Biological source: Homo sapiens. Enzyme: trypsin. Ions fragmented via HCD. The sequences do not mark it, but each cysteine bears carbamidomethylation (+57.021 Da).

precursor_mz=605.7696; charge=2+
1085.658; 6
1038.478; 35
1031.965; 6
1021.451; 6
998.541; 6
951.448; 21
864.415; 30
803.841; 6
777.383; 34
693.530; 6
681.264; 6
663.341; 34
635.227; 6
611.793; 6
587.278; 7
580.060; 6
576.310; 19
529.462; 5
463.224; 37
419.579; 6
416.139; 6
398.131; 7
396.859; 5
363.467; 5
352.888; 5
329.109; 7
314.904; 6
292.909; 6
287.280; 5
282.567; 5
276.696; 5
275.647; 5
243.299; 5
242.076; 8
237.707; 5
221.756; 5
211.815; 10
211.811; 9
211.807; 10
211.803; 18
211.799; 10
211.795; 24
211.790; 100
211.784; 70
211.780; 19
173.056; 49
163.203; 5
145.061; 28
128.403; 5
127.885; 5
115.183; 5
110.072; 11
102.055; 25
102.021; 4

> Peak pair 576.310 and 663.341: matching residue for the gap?
A residue mass of 87.032, that of serine (S), matches the observed gap of 87.031.

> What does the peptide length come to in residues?
It has 11 residues.

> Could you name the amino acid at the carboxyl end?
That is arginine (R).

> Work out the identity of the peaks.
E immonium at 102.06; a1 at 145.06; b1 at 173.06; b2-H2O at 242.08; b3-H2O at 329.11; b4-H2O at 416.14; y4 at 463.22; y5 at 576.31; b6 at 635.23; y6 at 663.34; y7 at 777.38; y8 at 864.42; y9 at 951.45; y10-NH3 at 1021.45; y10 at 1038.48

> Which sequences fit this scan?
1) (+43.01)-ESSSNSLSNSR | very strong